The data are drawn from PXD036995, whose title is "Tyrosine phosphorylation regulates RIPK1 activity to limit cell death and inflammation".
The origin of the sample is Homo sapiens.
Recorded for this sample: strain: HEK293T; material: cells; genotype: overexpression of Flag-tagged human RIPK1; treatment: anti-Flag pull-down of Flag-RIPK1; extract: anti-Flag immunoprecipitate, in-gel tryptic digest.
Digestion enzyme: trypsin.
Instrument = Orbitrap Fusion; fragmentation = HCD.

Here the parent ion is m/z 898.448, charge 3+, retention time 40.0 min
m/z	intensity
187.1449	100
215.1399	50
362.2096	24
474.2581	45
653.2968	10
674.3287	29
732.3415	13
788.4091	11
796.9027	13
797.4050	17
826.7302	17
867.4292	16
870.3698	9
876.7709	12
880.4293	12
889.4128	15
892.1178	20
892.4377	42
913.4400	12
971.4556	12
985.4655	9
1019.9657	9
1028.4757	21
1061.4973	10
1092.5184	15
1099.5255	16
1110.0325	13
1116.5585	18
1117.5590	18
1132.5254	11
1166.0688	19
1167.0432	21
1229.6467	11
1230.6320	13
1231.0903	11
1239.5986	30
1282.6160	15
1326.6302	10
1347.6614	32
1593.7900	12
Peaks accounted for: none made
Candidates, best first: unidentified